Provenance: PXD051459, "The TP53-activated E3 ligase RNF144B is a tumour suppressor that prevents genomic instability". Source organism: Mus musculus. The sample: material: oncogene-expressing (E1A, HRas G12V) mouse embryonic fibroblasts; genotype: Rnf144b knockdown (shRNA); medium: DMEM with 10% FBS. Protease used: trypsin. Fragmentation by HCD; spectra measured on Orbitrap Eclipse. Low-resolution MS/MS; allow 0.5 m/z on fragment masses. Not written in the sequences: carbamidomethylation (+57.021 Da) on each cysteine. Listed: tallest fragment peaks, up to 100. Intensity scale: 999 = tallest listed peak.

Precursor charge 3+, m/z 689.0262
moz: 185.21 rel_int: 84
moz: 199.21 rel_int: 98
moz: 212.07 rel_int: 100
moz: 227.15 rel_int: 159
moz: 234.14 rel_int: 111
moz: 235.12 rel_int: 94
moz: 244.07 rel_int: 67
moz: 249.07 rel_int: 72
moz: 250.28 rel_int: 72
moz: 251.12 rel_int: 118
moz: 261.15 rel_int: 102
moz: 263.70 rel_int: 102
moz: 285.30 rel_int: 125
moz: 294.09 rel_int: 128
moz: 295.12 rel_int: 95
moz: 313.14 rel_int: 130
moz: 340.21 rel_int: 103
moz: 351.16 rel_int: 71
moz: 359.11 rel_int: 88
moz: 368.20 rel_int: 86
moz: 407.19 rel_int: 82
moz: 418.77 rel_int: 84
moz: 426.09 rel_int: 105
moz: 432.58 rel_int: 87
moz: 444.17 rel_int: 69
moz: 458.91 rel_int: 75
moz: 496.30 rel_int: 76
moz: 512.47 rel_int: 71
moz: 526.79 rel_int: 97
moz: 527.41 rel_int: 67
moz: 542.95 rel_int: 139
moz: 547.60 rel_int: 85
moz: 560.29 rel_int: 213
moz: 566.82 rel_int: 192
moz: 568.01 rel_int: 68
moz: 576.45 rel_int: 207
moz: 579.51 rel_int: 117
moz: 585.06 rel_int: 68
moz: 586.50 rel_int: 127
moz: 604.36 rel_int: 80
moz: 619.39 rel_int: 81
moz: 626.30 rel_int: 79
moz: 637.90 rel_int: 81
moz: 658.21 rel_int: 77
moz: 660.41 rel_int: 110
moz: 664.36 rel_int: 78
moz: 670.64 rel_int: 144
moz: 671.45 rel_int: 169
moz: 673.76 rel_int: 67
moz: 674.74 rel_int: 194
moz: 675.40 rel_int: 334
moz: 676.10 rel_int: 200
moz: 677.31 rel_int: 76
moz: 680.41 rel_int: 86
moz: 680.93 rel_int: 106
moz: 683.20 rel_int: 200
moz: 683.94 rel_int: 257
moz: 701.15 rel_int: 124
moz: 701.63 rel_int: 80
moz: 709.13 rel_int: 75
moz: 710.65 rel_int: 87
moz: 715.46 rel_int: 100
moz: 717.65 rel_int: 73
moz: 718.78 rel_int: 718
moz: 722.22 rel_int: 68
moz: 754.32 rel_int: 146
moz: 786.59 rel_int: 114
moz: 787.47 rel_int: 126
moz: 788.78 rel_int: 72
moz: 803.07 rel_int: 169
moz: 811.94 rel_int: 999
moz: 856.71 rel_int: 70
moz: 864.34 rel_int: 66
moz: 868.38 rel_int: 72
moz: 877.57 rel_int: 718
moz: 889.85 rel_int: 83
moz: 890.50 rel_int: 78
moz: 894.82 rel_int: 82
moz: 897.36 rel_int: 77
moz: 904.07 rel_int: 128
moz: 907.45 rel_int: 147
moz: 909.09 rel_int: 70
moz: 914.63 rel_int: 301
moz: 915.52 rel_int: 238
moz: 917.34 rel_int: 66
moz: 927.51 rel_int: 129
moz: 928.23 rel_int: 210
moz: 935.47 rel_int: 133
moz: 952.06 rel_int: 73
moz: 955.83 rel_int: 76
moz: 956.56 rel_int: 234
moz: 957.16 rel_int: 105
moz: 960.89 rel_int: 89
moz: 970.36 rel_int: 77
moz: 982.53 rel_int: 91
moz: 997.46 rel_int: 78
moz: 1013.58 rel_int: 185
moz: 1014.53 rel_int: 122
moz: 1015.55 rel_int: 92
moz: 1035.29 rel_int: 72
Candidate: GPGTMWSPTHVQVTVLQAR
Probability correct: 0.99
Modified residues: none
Molecular formula: C91H145N27O26S
Share of listed intensity explained: 25%
Backbone bonds with an ion: 9 of 18
Observed mass: 2064.057 Da
Matched peaks:
m/z 212.07: b3
m/z 313.14: b4
m/z 444.17: b5
m/z 526.79: b10²⁺
m/z 586.50: y5
m/z 626.30: y11²⁺
m/z 683.20: p-H2O³⁺
m/z 718.78: y13²⁺
m/z 786.59: y7
m/z 811.94: y14²⁺
m/z 914.63: y8
m/z 927.51: y16²⁺
m/z 1013.58: y9
m/z 1014.53: y9+i